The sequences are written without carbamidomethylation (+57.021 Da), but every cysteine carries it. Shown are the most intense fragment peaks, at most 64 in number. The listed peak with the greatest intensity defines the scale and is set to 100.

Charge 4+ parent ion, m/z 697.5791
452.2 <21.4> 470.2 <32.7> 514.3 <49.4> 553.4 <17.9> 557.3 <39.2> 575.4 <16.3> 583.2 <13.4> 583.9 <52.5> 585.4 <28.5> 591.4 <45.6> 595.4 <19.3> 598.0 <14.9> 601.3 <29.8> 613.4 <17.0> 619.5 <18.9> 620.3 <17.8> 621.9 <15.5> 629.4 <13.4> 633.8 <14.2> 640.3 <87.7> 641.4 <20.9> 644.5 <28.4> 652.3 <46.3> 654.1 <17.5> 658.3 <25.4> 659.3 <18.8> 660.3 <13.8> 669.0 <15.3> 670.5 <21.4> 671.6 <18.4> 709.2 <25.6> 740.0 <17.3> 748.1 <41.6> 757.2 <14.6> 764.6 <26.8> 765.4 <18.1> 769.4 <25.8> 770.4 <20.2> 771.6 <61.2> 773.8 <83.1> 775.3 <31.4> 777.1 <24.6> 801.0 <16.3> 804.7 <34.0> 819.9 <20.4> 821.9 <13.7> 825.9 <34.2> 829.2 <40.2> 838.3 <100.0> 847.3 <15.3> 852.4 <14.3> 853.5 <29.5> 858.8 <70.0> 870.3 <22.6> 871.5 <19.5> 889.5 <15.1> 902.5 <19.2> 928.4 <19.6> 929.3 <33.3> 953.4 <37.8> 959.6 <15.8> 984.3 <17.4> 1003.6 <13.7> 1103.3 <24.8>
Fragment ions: y4 = 470.2, y5 +I = 583.2, y6 +G = 640.3, y7 +E = 769.4, y11 2+ = 652.3, y12 2+ +L = 709.2, y14 2+ +EE = 838.3, y15 2+ +E = 902.5, y16 2+ +N = 959.6, y22 3+ = 858.8, b6 = 658.3, b8 +PD = 870.3, b9 +N = 984.3, b10 2+ +E = 557.3, b11 2+ +E = 621.9, b16 2+ = 928.4, b19 2+ +YEG = 1103.3, y4-H2O = 452.2, y6 isotope = 641.4
First choice: DVVKESPDNEEELNKEYEGIEKGH
Probability correct: 99%
Mods: none | Chemical formula: C118H183N31O47 | Bond coverage: 13 of 23 | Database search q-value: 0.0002 | From protein: Brefeldin A resistance protein (bfr1, P41820) | Position in protein: 856-879 | Measured neutral mass: 2786.287 Da | Residues whose order the peaks leave open: D1-V2, V3-S6, P7-D8, N14-E16, E21-H24

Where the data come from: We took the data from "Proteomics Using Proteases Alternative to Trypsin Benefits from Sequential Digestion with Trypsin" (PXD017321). The sample was prepared from Schizosaccharomyces pombe OY26. The sample: strain: oy26; material: whole cell lysate; extract: in-gel digest with AspN. Digested with Asp-N. The instrument was LTQ Orbitrap Elite, and the fragmentation method was CID. Fragment masses are of low resolution, good to about 0.5 m/z.